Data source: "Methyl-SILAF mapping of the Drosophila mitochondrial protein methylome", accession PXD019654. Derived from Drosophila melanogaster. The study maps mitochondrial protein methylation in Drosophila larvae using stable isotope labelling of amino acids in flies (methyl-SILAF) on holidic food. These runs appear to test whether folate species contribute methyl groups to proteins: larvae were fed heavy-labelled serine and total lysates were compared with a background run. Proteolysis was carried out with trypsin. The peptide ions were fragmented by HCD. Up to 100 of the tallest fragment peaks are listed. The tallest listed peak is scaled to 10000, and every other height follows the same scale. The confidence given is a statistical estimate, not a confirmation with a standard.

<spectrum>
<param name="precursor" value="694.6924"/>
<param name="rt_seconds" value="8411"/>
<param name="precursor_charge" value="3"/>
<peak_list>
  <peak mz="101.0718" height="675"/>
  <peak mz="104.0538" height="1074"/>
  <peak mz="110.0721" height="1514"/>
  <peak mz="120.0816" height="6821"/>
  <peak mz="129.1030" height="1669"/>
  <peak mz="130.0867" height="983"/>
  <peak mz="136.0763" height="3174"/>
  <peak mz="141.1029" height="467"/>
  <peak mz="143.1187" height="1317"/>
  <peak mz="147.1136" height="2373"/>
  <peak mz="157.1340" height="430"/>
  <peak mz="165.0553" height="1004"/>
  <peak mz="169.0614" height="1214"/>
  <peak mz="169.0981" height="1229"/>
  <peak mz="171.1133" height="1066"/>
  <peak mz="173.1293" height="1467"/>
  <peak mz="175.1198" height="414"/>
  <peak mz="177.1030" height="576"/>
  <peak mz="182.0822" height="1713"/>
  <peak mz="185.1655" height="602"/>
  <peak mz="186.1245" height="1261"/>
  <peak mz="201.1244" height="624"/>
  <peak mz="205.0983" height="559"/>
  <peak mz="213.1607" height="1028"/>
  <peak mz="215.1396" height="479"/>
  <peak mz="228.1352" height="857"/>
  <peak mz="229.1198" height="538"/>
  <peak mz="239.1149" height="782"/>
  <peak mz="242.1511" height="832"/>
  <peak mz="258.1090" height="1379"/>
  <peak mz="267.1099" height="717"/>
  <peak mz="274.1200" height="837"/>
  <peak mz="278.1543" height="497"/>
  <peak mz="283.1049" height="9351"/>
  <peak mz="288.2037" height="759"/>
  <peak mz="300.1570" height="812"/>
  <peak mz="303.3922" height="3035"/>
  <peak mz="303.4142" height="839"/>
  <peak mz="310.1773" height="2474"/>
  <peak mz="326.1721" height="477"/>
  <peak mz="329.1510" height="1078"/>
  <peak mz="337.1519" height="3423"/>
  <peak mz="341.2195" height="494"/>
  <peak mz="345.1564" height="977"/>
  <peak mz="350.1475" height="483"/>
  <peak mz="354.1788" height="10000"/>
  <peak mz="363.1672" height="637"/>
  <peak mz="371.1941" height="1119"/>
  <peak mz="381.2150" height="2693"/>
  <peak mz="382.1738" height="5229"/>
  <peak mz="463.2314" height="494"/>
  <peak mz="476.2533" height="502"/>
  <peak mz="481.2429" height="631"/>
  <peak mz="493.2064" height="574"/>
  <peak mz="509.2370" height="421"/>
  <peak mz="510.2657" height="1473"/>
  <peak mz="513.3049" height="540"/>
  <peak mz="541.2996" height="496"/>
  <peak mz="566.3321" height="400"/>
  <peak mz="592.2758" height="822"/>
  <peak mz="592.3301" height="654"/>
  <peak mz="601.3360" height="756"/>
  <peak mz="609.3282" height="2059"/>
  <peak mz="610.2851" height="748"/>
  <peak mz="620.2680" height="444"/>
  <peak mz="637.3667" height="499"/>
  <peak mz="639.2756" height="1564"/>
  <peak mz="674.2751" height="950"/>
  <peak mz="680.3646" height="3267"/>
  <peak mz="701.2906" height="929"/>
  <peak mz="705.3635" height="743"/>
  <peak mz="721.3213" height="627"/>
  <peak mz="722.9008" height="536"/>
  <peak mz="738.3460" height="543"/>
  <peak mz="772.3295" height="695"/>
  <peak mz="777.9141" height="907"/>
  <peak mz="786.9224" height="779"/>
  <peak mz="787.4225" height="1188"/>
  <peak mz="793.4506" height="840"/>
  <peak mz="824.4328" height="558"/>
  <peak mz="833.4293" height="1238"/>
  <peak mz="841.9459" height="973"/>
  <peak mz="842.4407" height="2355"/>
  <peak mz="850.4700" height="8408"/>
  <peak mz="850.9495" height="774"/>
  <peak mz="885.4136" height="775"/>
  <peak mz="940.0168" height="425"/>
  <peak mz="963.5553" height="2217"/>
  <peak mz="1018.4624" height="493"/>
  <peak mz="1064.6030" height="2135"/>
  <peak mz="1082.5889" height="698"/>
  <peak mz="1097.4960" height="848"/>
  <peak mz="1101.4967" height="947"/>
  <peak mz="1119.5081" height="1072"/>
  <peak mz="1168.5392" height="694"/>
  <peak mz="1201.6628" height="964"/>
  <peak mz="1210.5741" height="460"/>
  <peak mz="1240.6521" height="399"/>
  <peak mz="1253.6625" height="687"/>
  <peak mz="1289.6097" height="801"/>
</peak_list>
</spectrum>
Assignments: 101.0718 imm(Q) | 110.0721 imm(H) | 129.1030 y1-H2O | 130.0867 y1-NH3 | 136.0763 imm(Y) | 143.1187 internal IG-CO | 147.1136 y1 | 169.0614 b2 | 171.1133 internal IG | 201.1244 internal VE-CO | 215.1396 internal TI | 228.1352 internal VQ | 229.1198 internal VE | 239.1149 internal HT | 242.1511 internal GLA | 258.1090 internal QE | 267.1099 internal EH | 283.1049 b3 | 300.1570 internal AVE | 310.1773 y2 | 341.2195 internal GLAV | 354.1788 a4 | 371.1941 internal QEL | 381.2150 y3 | 382.1738 b4 | 481.2429 internal LEHT | 493.2064 b5-NH3 | 509.2370 internal ELEH | 592.3301 y11-H2O²⁺ | 601.3360 y11²⁺ | 609.3282 y5 | 639.2756 b6 | 680.3646 y6 | 786.9224 y14²⁺ | 787.4225 y14²⁺ M+1 | 793.4506 y7 | 841.9459 y15-H2O²⁺ | 842.4407 y15-NH3²⁺ | 850.4700 y8 | 850.9495 y15²⁺ | 963.5553 y9 | 1018.4624 b9 | 1064.6030 y10 | 1101.4967 b10-H2O | 1119.5081 b10 | 1201.6628 y11 | 1289.6097 b12
Suggested sequence: [Gln->pyro-Glu]-QGNVQELEHTIGLAVEAYK
Estimated probability: 99%
PTMs: cyclisation to pyroglutamate on the N-terminus
Elemental formula: C92H144N24O31
Calculated monoisotopic mass: 2081.0429 Da
Mass error: +6.0 ppm
Share of listed intensity explained: 63%
Measured neutral mass: 2081.055 Da
Order taken from the database: Q1-G2, L7-E8, V15-E16